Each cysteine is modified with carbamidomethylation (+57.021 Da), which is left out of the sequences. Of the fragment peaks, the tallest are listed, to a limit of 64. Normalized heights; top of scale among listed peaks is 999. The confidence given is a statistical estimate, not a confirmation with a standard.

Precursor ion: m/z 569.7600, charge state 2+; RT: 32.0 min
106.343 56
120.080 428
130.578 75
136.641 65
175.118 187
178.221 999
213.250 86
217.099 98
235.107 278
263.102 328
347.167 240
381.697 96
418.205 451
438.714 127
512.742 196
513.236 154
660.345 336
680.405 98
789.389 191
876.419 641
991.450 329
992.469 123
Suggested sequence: FDSEK(gg)AGDR 99%
Modifications: a diglycine remnant of ubiquitin on K5 | Elemental formula: C46H71N15O19 | Monoisotopic mass: 1137.5051 Da | Precursor error: +0.3 ppm | Explained intensity: 63% | Backbone bonds with an ion: 7 of 8 | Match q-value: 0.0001 | Protein match: 26S proteasome regulatory subunit 6A (PSMC3, P17980) | Location: 296-304 | Observed mass: 1137.505 Da
Fragment matches:
  175.12 y1
  347.17 y3
  418.21 y4
  660.35 y5
  789.39 y6
  876.42 y7
  438.71 y7++
  991.45 y8
  263.10 b2
  235.11 a2
  120.08 F immonium

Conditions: The origin of the sample is Homo sapiens. Sample conditions: strain: HEK293T; material: cells; genotype: mysterin RZ finger mutant (H4509A) overexpression; extract: K-ε-GG ubiquitin remnant peptide enrichment. Protease used: trypsin. Instrument = Orbitrap Fusion Lumos; fragmentation = HCD.